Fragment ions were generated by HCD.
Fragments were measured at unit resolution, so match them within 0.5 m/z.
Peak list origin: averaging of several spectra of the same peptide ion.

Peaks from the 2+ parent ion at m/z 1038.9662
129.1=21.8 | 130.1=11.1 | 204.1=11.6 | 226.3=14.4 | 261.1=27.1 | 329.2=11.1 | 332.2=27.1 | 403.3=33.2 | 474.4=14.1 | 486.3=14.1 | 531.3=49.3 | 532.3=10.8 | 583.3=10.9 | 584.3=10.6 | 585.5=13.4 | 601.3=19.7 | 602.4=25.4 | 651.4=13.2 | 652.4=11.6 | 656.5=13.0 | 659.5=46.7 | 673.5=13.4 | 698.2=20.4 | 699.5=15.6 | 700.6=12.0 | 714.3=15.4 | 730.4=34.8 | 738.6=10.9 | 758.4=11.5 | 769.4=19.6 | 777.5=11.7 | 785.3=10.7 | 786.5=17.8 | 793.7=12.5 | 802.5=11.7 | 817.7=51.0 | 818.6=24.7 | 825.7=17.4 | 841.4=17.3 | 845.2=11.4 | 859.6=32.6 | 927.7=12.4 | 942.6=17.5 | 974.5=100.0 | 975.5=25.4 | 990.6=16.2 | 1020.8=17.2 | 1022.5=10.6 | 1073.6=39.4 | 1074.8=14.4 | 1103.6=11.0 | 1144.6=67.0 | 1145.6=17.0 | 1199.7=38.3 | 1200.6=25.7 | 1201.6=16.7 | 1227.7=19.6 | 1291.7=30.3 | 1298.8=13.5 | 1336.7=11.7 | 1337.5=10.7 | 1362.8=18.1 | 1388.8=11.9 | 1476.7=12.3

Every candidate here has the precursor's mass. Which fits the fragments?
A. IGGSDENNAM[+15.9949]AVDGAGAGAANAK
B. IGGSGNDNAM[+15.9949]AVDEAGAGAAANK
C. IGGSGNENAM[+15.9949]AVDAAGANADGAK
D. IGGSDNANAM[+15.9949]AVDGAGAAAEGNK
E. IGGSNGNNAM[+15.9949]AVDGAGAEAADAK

Pick B, IGGSGNDNAM[+15.9949]AVDEAGAGAAANK. b and y ions matched to peaks: 8 for A, 20 for B, 2 for C, 2 for D and 6 for E.

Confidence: 0.99
Fragment matches: 129.1: y1-H2O, 261.1: y2, 332.2: y3, 403.3: y4, 474.4: y5, 486.3: b6, 531.3: y6, 532.3: y6 isotope, 583.3: b7-H2O, 601.3: b7, 602.4: y7, 659.5: y8, 730.4: y9, 758.4: a9, 769.4: b9-NH3, 786.5: b9, 841.4: y10-H2O, 859.6: y10, 974.5: y11, 975.5: y11 isotope, 1073.6: y12, 1074.8: y12 isotope, 1103.6: b12, 1144.6: y13, 1145.6: y13 isotope, 1291.7: y14, 1362.8: y15, 1476.7: y16